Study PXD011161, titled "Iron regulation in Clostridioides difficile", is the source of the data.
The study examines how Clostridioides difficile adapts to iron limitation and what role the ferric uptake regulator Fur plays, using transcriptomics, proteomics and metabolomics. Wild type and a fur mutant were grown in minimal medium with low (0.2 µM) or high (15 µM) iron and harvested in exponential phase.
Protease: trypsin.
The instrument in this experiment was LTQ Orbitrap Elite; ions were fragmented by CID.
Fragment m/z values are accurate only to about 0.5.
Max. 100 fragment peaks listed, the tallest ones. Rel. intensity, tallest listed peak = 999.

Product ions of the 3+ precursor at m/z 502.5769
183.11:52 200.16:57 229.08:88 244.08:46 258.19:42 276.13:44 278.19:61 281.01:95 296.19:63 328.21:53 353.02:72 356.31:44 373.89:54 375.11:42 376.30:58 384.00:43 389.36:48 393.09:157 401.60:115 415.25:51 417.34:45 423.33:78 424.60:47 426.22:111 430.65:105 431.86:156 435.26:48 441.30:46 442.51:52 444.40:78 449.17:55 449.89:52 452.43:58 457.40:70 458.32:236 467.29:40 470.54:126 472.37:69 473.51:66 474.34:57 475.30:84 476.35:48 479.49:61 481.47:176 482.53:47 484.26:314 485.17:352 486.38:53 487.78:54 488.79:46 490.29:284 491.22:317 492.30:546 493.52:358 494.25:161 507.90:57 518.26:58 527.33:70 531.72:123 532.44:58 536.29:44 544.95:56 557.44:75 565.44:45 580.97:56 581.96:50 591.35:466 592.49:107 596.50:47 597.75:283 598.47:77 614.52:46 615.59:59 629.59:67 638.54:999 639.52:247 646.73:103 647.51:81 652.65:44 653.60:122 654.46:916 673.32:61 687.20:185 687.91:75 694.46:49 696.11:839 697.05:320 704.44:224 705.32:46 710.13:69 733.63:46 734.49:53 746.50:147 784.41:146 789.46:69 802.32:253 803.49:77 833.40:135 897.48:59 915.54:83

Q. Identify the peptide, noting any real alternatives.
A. EANETQELVVDMK, firm

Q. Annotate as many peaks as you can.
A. y4 492.30, y5 591.35, b7 802.32, b8++ 458.32, y6 704.44, y8++ 481.47, y7 833.40, y9++ 531.72, y11++ 653.60, b7++ 401.60, b4-H2O 426.22, y5 iso1 592.49, y4-NH3 475.30, b8 915.54, b7 iso1 803.49, y2 278.19, b6 673.32, b2-H2O 183.11, y6 iso1 705.32

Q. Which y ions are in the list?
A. y2, y4, y5, y6, y7, y8, y9 and y11.